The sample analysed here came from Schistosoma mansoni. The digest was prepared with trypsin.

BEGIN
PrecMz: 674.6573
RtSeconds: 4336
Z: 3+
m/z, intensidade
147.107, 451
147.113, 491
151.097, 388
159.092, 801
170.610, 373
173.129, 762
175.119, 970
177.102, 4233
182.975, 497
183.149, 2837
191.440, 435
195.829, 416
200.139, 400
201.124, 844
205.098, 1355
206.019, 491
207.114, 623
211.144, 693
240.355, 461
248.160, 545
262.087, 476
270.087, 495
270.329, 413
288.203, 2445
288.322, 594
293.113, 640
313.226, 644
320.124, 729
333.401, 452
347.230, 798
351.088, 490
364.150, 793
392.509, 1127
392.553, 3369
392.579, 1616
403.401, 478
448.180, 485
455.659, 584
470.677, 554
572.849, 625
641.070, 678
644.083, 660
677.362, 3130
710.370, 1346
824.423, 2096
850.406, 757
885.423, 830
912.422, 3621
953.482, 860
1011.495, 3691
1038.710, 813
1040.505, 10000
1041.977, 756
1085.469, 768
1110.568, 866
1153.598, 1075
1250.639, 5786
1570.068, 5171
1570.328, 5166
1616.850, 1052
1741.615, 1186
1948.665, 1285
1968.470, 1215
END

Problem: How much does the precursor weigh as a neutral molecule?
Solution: That works out to 2020.950 Da: (m/z − 1.00728) × 3.

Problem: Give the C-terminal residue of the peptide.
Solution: K = lysine.

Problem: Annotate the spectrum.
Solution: [(147.113, "y1"), (248.160, "y2"), (347.230, "y3"), (710.370, "y6"), (912.422, "y8"), (1011.495, "y9"), (1110.568, "y10"), (205.098, "b2"), (320.124, "b3"), (177.102, "a2")]

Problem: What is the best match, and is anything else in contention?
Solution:
1. GFDAFM(ox)NIVVSDAYEVTK (99%)

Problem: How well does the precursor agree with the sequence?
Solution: Calculated m/z 674.6557 implies an error of +2.4 ppm.

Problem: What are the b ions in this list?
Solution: b2 and b3.